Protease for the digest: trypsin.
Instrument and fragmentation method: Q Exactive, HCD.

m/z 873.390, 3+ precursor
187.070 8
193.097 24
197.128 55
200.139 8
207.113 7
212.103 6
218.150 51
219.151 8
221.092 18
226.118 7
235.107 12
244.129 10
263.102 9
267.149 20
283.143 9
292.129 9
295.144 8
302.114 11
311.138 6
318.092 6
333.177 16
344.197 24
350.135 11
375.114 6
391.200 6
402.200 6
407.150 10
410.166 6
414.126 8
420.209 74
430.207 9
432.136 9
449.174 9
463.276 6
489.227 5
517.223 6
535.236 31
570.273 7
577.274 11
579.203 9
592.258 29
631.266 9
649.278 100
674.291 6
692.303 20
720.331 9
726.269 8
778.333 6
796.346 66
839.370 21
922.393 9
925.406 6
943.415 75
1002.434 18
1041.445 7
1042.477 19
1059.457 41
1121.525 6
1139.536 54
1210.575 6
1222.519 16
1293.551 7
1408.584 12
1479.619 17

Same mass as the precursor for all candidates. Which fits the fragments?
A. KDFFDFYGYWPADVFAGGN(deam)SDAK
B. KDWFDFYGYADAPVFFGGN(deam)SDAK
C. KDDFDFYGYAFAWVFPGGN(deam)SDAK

It is B, KDWFDFYGYADAPVFFGGN(deam)SDAK. b and y ions matched to peaks: 9 for A, 23 for B and 9 for C.

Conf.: 0.99
What each peak is: y2 218.15; y3 333.18; y4 420.21; y5 535.24; y6 592.26; y7 649.28; y8 796.35; y9 943.42; y10 1042.48; y11 1139.54; y11++ 570.27; y12 1210.58; b2 244.13; b3 430.21; b4 577.27; b5 692.30; b6 839.37; b7 1002.43; b8 1059.46; b9 1222.52; b10 1293.55; b11 1408.58; b12 1479.62; y2-H2O 200.14; y4-H2O 402.20; y5-H2O 517.22; y7-H2O 631.27; y8-H2O 778.33; y9-H2O 925.41; y11-H2O 1121.53; b2-H2O 226.12; b5-H2O 674.29; b8-H2O 1041.45; int AD 187.07; int YG-CO 193.10; int PV 197.13; int YA-CO 207.11; int YG 221.09; int YA 235.11; int FD 263.10; int FF-CO 267.15; int FY-CO 283.14; int GYA 292.13; int FF 295.14; int DW 302.11; int FY 311.14; int N(deam)SD 318.09; int PVF 344.20; int YAD 350.14; int GN(deam)SD 375.11; y2 M+1 219.15